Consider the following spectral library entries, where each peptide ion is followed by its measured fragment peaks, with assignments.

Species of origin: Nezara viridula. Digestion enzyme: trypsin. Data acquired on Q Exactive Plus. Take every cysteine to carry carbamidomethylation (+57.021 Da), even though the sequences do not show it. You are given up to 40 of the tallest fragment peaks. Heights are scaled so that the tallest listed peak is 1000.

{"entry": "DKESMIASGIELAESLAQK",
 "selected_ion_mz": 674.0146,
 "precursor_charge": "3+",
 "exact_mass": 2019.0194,
 "Mz": [143.118,147.113,159.091,244.166,258.144,275.171,324.191,329.183,346.207,455.232,459.291,472.232,546.326,591.248,689.361,704.332,746.405,859.488,875.439,901.412,919.417,970.504,988.529,1032.484,1161.540],
 "y": [74,117,84,247,106,99,153,85,243,112,232,78,493,113,340,130,1000,634,350,101,451,112,452,86,279],
 "assignment": ["","y1","","","y2-NH3","y2","","y3-NH3","y3","","y4","","y5","b5","","b6","y7","y8","","b9-H2O","b9","y9-H2O","y9","","b11"]}
P(correct): 99%

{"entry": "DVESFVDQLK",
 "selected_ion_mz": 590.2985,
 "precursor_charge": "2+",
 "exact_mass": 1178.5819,
 "Mz": [84.045,84.081,86.097,102.055,110.071,120.081,127.086,129.102,130.086,136.075,142.086,147.113,165.101,169.097,187.107,199.070,215.102,217.081,217.134,260.197,343.160,344.143,346.139,370.243,371.227,388.256,413.164,417.211,420.752,431.181,483.292,503.281,560.233,602.350,749.416,836.450,840.490,873.534,947.482,965.491],
 "y": [16,29,160,59,26,143,17,31,36,29,29,69,31,35,1000,28,352,29,30,53,39,69,25,16,34,54,42,34,29,16,66,182,17,161,111,229,43,30,71,239],
 "assignment": ["imm. E-H2O","imm. K-NH3","imm. L/I","imm. E","","imm. F","","y1-H2O","y1-NH3","","","y1","","","a2","internal-ES-H2O","b2","internal-ES","","y2","internal-VDQ","b3","","y3-H2O","y3-NH3","y3","b4-H2O","","","","","y4","b5-H2O","y5","y6","y7","","","y8-H2O","y8"]}
P(correct): 99%

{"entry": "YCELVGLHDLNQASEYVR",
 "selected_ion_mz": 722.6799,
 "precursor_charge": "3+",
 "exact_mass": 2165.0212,
 "Mz": [175.119,181.097,207.113,233.092,253.093,290.080,296.106,307.074,324.101,362.134,403.164,423.200,428.208,437.250,453.143,536.286,558.260,566.219,653.324,657.812,666.320,724.361,742.858,751.372,792.395,800.905,848.942,849.436,852.421,857.447,912.965,921.971,922.470,966.463,1001.985,1079.548,1194.575,1314.613,1331.632,1501.737],
 "y": [178,1000,122,161,109,214,172,209,654,233,235,117,97,165,377,81,115,125,556,128,510,496,120,514,117,481,87,121,238,400,330,653,837,432,351,288,518,83,284,126],
 "assignment": ["y1","","","","internal-HD","internal-CE","a2","","b2","","internal-CEL","internal-GLHD","","y3","b3","","","","y5","b11++","y11++","y6","y13-NH3++","y13++","y14-NH3++","y14++","y15-NH3++","","y7","y15++","y16-H2O++","y16++","y16++ isotope","y8","y17++","y9","y10","b11","y11","y13"]}
P(correct): 99%

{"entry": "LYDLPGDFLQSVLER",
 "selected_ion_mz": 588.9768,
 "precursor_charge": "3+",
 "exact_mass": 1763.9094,
 "Mz": [136.075,159.091,175.118,183.149,199.180,249.159,270.108,277.154,304.161,392.181,393.249,417.241,530.259,603.342,630.829,714.373,731.400,921.434],
 "y": [336,398,381,100,182,214,166,102,141,560,109,341,129,1000,166,117,952,148],
 "assignment": ["imm. Y","","y1","","","a2","internal-PGD","b2","y2","b3","","y3","internal-PGDFL","y5","y11++","y6-NH3","y6","b8"]}
P(correct): 99%

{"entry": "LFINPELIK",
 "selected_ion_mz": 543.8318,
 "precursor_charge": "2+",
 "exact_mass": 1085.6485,
 "Mz": [84.045,86.097,120.081,129.102,130.086,147.112,159.091,173.128,175.118,183.149,201.123,211.143,227.102,228.133,233.164,261.159,340.186,373.280,409.217,453.269,454.227,528.277,529.342,537.277,550.288,567.312,599.375,613.366,641.360,648.309,665.335,680.394,713.416,772.366,778.418,823.501,826.501,851.496,973.572,988.554],
 "y": [36,1000,527,48,35,74,66,88,60,49,37,43,57,61,773,426,143,61,56,59,90,179,74,99,40,90,351,43,249,36,142,41,270,50,123,53,446,131,97,38],
 "assignment": ["imm. E-H2O","imm. L/I","imm. F","y1-H2O","y1-NH3","y1","","","","","","","internal-PE","internal-IN","a2","b2","internal-PEL","y3","","internal-PELI","internal-INPE","","","","","","y5","","","","","","y6","","","","y7","","y8",""]}
P(correct): 99%